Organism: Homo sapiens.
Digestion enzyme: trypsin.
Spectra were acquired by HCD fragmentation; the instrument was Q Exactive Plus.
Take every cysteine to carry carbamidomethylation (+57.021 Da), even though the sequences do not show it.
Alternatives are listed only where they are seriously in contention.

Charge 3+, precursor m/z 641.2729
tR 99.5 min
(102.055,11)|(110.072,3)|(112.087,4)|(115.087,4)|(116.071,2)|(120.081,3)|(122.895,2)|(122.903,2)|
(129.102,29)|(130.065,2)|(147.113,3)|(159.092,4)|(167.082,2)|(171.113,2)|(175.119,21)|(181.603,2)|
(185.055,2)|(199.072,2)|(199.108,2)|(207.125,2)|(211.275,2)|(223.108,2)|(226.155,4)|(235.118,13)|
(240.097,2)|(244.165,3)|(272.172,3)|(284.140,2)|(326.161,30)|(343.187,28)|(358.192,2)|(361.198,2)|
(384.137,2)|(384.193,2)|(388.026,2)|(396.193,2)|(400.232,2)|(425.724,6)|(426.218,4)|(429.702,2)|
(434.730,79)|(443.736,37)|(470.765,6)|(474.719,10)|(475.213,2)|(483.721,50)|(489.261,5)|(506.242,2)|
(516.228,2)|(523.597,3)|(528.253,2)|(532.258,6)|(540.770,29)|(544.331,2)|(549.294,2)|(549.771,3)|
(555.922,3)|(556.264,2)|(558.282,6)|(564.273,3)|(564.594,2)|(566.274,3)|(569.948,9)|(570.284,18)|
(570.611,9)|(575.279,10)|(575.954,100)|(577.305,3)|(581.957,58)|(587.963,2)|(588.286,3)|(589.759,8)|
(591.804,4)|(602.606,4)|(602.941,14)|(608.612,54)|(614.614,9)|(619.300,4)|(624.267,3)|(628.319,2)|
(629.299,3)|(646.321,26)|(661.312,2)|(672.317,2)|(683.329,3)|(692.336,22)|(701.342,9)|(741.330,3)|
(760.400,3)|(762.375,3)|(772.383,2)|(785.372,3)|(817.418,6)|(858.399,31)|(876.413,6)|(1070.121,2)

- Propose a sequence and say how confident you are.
  - WRPHS(ph)PDGPRS(ph)AGWR | 0.99

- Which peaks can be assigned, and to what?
  175.119: y1
361.198: y2
489.261: y4
483.721: y8^2
589.759: y10^2
343.187: b2
577.305: b4
558.282: y5-98
434.730: y8-98^2
474.719: y8-18^2
475.213: y8-17^2
540.770: y10-98^2
624.267: y11-98^2
741.330: y13-98^2
326.161: b2-17
646.321: b5-98
858.399: b7-98
429.702: b7-98^2
608.612: prec-98^3
207.125: int PH-28
235.118: int PH
110.072: H immonium
112.087: R-17 immonium
159.092: W immonium

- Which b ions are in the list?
  b2 and b4.

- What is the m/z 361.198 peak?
  At m/z 361.198 the ion is y2, which denotes the last 2 residues (WR), charge 1+.

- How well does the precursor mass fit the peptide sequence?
  Calculated m/z 641.2718 implies an error of +1.8 ppm.